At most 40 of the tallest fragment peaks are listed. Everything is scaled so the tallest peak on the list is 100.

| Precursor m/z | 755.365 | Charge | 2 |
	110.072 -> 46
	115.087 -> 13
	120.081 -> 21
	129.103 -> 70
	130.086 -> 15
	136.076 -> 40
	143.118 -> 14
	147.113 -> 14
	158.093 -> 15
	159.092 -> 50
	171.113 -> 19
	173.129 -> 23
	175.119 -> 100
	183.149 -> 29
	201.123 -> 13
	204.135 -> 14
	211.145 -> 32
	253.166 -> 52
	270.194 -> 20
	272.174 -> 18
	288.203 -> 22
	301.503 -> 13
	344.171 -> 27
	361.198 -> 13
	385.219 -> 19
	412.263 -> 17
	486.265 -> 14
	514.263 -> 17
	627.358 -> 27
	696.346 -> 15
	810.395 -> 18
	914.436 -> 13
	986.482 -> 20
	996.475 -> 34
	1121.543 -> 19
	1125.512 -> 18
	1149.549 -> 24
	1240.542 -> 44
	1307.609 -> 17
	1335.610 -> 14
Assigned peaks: 175.12 [y1 +R] | 361.20 [y2 +W] | 696.35 [y5 +TAY] | 810.40 [y6 +N] | 996.48 [y7 +W] | 1125.51 [y8 +E] | 1240.54 [y9 +D] | 270.19 [b2 +LR] | 385.22 [b3 +D] | 514.26 [b4 +E] | 986.48 [b8] | 1149.55 [b9 +Y] | 1335.61 [b10 +W] | 158.09 [y1-NH3] | 344.17 [y2-NH3] | 253.17 [b2-NH3] | 486.27 [a4] | 1121.54 [a9] | 136.08 [immonium Y] | 159.09 [immonium W]
Putative peptide: LRDEWNTAYWR
Assignment confidence: 99%
Not ruled out: none
Mods: none; Chemical formula: C69H96N20O19; Share of listed intensity explained: 56%; Bond coverage: 8 of 10; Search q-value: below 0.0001; Source protein: Integral membrane protein (OGH68_11785, A0ABY6I791); Residues: 528-538; Species: Streptomyces peucetius

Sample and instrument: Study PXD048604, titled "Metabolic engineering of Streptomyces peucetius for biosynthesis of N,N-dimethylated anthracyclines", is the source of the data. Material from Streptomyces peucetius subsp. caesius was analysed. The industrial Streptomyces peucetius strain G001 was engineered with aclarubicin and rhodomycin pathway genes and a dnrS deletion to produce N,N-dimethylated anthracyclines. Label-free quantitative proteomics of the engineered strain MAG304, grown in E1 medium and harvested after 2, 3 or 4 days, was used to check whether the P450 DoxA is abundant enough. The digestion used trypsin. Run on Q Exactive HF, fragmented with HCD.